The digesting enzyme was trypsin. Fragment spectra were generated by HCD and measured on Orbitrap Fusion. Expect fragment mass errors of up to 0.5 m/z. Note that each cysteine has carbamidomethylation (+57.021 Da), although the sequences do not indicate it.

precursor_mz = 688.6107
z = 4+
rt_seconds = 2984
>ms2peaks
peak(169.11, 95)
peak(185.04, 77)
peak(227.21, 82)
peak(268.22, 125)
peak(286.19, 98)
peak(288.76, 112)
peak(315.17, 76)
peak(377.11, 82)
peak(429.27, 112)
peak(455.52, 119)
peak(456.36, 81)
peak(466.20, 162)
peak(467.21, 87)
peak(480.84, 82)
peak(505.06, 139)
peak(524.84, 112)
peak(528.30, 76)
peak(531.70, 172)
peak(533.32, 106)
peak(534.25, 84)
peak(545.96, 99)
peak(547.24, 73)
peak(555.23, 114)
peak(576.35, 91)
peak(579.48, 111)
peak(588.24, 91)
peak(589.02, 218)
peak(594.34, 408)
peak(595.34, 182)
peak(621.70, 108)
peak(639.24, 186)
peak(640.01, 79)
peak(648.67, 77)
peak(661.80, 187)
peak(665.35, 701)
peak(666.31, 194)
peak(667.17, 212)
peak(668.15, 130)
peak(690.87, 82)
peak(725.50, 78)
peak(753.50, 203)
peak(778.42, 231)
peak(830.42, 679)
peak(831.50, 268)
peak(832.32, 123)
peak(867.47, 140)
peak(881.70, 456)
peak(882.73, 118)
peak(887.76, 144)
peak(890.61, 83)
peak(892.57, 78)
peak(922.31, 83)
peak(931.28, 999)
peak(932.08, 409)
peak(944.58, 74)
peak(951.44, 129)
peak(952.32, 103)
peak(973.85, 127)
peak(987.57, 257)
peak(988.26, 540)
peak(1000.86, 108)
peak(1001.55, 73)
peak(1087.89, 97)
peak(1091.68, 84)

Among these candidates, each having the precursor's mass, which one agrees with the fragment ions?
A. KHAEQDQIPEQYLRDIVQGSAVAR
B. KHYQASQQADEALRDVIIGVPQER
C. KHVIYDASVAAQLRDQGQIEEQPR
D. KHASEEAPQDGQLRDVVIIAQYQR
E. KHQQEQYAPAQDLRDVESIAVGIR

D - KHASEEAPQDGQLRDVVIIAQYQR.

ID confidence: 0.99
Peak labels:
169.11,b3 2+
286.19,y2-NH3
377.11,b7 2+
466.20,y3
547.24,b10 2+
576.35,y4-H2O
594.34,y4
595.34,y4 M+1
665.35,y5
666.31,y5 M+1
725.50,a7
753.50,b7
778.42,y6
830.42,y14 2+
881.70,b16 2+
887.76,y15 2+
931.28,b17 2+
951.44,y16 2+
987.57,b18 2+